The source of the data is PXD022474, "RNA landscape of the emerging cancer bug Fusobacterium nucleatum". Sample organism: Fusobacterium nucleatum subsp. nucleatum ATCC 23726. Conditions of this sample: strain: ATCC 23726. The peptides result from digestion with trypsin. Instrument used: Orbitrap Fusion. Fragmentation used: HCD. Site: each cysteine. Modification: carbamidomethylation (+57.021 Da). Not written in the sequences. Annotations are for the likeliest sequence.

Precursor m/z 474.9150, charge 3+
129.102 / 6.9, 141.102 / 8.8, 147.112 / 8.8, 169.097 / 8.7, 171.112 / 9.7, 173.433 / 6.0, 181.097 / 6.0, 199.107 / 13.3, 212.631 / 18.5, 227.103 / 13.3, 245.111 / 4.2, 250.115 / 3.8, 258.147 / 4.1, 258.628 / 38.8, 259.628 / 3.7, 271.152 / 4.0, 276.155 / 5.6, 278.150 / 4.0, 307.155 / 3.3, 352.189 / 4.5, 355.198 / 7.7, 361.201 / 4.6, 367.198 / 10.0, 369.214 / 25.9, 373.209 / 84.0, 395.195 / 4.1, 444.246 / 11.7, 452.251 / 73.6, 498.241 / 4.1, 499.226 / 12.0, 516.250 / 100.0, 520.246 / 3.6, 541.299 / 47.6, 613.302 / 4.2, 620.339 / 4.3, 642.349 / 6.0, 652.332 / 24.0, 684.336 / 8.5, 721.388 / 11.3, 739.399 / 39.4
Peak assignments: a1 at 129.102, internal PA-CO at 141.102, y1 at 147.112, internal PA at 169.097, internal PT-CO at 171.112, internal PT-H2O at 181.097, internal PT at 199.107, internal PE at 227.103, b4-NH3++ at 250.115, a2 at 258.147, b4++ at 258.628, y5++ at 271.152, y2 at 276.155, b5++ at 307.155, y3-H2O at 355.198, y7-H2O++ at 361.201, b3-H2O at 367.198, y3 at 373.209, internal PAPE at 395.195, y4 at 444.246, b4-H2O at 498.241, b4-NH3 at 499.226, b4 at 516.250, y5 at 541.299, b5 at 613.302, y6 at 642.349, b6 at 684.336, y7-H2O at 721.388, y7 at 739.399
Plausible peptides:
  [Formyl]-KEVMPAPTPAPEK, probability 0.85
Backbone bonds with an ion: 9 of 12; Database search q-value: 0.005; Protein match: Major outer membrane protein (HMPREF0397_1003, D5RCR8); Neutral mass: 1421.723 Da; Stretches of unproven order: K1-M4